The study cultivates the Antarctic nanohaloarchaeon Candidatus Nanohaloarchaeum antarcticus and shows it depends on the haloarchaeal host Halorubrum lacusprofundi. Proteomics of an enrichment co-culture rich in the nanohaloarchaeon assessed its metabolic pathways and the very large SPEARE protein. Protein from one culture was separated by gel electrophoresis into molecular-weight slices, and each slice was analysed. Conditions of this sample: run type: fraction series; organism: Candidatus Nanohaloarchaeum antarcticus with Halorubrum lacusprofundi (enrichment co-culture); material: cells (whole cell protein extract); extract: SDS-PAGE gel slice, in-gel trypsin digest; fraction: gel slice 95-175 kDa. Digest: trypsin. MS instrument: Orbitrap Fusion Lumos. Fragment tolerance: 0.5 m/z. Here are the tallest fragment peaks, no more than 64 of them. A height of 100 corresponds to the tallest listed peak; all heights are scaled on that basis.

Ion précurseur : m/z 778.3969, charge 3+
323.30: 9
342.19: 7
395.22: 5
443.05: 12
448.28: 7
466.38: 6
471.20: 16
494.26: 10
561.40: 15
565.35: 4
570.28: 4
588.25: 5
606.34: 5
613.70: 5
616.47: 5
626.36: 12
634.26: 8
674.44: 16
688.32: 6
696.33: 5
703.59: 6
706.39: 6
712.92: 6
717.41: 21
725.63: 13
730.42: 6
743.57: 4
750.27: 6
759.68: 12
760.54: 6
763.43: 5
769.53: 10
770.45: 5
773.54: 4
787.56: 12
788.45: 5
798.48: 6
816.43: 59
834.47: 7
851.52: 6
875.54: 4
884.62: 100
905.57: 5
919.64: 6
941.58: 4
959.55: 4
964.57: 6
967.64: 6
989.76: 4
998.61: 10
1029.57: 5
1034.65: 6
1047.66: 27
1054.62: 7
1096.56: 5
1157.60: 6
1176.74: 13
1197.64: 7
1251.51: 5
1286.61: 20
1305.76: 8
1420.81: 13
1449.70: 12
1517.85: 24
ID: [+57.0215]-HQPPAEVPDEEYPLILTTAR (0.45); or H[+57.0215]QPPAEVPDEEYPLILTTAR (0.30)
Too few site-determining ions to place the modification firmly.
Neutral mass: 2332.169 Da
Explained peaks, taking the likeliest candidate: 323.30 b2, 443.05 y8 2+, 448.28 y4, 561.40 y5, 588.25 b5, 674.44 y6, 717.41 b6, 725.63 b12 2+, 759.68 y13 2+, 769.53 y7-H2O, 770.45 y7-H2O isotope, 787.56 y7, 798.48 b7-H2O, 816.43 b7, 884.62 y8, 1029.57 y9-H2O, 1047.66 y9, 1157.60 b10, 1176.74 y10, 1286.61 b11, 1305.76 y11, 1420.81 y12, 1449.70 b12, 1517.85 y13